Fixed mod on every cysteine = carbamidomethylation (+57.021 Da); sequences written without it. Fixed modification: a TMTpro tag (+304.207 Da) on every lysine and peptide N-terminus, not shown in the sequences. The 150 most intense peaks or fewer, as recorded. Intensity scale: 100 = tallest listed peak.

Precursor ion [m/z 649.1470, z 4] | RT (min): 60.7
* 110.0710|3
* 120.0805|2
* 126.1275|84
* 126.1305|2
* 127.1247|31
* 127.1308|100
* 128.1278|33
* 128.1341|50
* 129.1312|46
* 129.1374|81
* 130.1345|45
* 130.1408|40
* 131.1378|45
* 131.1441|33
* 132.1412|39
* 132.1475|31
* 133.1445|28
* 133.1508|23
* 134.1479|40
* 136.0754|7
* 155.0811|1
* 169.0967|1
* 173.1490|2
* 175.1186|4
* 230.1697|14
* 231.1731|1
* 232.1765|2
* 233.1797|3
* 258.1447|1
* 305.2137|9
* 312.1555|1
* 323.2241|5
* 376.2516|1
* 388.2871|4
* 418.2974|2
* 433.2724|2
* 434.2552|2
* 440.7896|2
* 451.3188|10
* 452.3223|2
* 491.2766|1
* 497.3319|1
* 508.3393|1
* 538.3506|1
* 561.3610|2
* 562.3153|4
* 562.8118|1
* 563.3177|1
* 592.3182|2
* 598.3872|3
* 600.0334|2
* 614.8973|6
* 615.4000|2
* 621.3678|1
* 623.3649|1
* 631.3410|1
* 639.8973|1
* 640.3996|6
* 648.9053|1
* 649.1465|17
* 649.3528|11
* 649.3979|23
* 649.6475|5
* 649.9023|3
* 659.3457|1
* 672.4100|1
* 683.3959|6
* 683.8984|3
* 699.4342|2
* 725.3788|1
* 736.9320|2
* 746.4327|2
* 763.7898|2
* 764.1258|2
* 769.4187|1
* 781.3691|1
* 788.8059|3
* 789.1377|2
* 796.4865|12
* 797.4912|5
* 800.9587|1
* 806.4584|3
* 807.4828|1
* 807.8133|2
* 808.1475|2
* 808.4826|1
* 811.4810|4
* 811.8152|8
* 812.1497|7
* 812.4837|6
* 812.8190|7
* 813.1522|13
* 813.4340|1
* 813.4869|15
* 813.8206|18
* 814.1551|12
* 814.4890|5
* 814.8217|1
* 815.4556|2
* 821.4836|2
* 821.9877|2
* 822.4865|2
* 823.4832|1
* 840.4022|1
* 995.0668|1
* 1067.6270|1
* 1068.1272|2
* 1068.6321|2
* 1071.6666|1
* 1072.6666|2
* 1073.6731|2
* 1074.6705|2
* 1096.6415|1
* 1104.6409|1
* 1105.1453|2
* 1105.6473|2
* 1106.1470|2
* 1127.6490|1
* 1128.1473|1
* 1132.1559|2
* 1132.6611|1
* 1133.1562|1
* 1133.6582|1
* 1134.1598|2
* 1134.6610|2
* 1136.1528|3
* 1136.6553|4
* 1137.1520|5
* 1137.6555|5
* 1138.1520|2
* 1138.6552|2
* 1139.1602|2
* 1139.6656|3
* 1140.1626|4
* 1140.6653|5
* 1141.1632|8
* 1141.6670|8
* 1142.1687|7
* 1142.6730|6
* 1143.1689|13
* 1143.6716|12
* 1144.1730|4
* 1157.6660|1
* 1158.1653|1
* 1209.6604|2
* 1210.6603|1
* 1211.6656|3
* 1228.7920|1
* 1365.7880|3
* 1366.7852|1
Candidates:
#1 E[+14.0157]KLQEDKPTFK: 85%
#2 anything else: 15%
Mods: methylation on E1
Error: -1.7 ppm
Intensity explained: 71%
Backbone bonds with an ion: 9 of 10
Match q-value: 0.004
Protein match: Caldesmon (CALD1, Q05682)
Residues: 449-459
Organism: Homo sapiens
Annotation: 451.3188: y1 | 598.3872: y2 | 699.4342: y3 | 796.4865: y4 | 1228.7920: y5 | 614.8973: y5^2 | 672.4100: y6^2 | 736.9320: y7^2 | 800.9587: y8^2 | 440.7896: b2^2 | 497.3319: b3^2 | 561.3610: b4^2 | 1365.7880: b6 | 683.3959: b6^2 | 600.0334: b7^3 | 649.1465: p^4 | 746.4327: internal-DKPT | 120.0805: imm F | 305.2137: whole tag | 126.1275: tag reporter | 126.1305: tag reporter | 127.1247: tag reporter | 127.1308: tag reporter | 128.1278: tag reporter | 128.1341: tag reporter | 129.1312: tag reporter | 129.1374: tag reporter | 130.1345: tag reporter | 130.1408: tag reporter | 131.1378: tag reporter | 131.1441: tag reporter | 132.1412: tag reporter | 132.1475: tag reporter | 133.1445: tag reporter | 133.1508: tag reporter | 134.1479: tag reporter | 452.3223: y1 isotope | 615.4000: y5^2 isotope | 649.3979: p^4 isotope | 649.6475: p^4 2nd isotope | 649.9023: p^4 3rd isotope | 683.8984: b6^2 isotope | 797.4912: y4 isotope | 1366.7852: b6 isotope

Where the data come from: The sample was taken from Homo sapiens. Protein digestion was performed with trypsin. The instrument was Orbitrap Exploris 480, and the fragmentation method was HCD.